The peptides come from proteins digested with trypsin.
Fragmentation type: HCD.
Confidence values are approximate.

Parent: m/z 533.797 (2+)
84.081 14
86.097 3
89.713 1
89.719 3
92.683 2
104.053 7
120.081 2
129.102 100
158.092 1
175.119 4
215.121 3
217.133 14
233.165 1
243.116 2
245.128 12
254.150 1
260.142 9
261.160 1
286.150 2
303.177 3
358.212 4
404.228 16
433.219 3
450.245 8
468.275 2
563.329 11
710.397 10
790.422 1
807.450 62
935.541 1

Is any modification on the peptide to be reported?
The answer is no.

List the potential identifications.
MKPFIFGAR, confident

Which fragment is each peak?
84.081 (immonium K-NH3), 86.097 (immonium L/I), 104.053 (immonium M), 120.081 (immonium F), 158.092 (y1-NH3), 175.119 (y1), 217.133 (internal PF-CO), 233.165 (internal FI-CO), 243.116 (b2-NH3), 245.128 (internal PF), 260.142 (b2), 261.160 (internal FI), 286.150 (y3-NH3), 303.177 (y3), 358.212 (internal PFI), 404.228 (y7^2), 433.219 (y4-NH3), 450.245 (y4), 468.275 (y8^2), 563.329 (y5), 710.397 (y6), 790.422 (y7-NH3), 807.450 (y7), 935.541 (y8)

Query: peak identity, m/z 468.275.
m/z 468.275: y8^2, the last 8 residues (KPFIFGAR), charge 2+.

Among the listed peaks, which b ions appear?
b2.